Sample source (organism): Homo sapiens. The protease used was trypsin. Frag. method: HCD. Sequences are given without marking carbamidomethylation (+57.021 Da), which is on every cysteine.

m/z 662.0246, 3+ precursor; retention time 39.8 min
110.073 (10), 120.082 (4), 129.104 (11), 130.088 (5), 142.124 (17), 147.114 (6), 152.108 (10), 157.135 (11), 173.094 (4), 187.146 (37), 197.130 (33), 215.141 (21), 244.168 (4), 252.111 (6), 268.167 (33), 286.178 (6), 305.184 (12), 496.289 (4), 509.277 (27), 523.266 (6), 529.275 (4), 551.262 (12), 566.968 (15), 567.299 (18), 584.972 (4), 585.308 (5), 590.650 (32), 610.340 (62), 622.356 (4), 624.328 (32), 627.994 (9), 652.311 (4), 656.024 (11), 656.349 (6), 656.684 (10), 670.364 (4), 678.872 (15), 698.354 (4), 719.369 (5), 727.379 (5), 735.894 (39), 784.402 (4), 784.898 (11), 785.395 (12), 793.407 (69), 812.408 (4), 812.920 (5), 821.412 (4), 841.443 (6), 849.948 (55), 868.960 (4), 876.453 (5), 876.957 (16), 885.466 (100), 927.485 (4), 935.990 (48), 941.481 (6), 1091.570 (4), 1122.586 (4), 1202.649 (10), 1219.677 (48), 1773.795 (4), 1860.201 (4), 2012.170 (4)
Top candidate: LTAIDNHPMNRVLGFGTK, 99%
Formula: C87H142N26O25S | Protein: Apoptosis facilitator Bcl-2-like protein 14 (BCL2L14, Q9BZR8) | Organism: Homo sapiens | Observed mass: 1983.052 Da
Fragment annotation:
110.073 10 immonium H
120.082 4 immonium F
129.104 11 y1-H2O
130.088 5 y1-NH3
142.124 17 none
147.114 6 y1
152.108 10 none
157.135 11 none
173.094 4 int(TA)
187.146 37 a2
197.130 33 b2-H2O
215.141 21 b2
244.168 4 none
252.111 6 int(NH)
268.167 33 b3-H2O
286.178 6 b3
305.184 12 y3
496.289 4 y9++
509.277 27 y5
523.266 6 none
529.275 4 none
551.262 12 none
566.968 15 y15+++
567.299 18 y15+++ M+1
584.972 4 none
585.308 5 none
590.650 32 y16+++
610.340 62 y11++
622.356 4 y6
624.328 32 y17+++
627.994 9 none
652.311 4 none
656.024 11 precursor-H2O+++
656.349 6 precursor-NH3+++
656.684 10 precursor-NH3+++ M+1
670.364 4 y12-NH3++
678.872 15 y12++
698.354 4 none
719.369 5 none
727.379 5 y13-NH3++
735.894 39 y13++
784.402 4 y14-H2O++
784.898 11 y14-NH3++
785.395 12 y14-NH3++ M+1
793.407 69 y14++
812.408 4 none
812.920 5 none
821.412 4 none
841.443 6 y15-NH3++
849.948 55 y15++
868.960 4 b16++
876.453 5 y16-H2O++
876.957 16 y16-NH3++
885.466 100 y16++
927.485 4 y17-NH3++
935.990 48 y17++
941.481 6 none
1091.570 4 none
1122.586 4 none
1202.649 10 y11-NH3
1219.677 48 y11
1773.795 4 none
1860.201 4 none
2012.170 4 none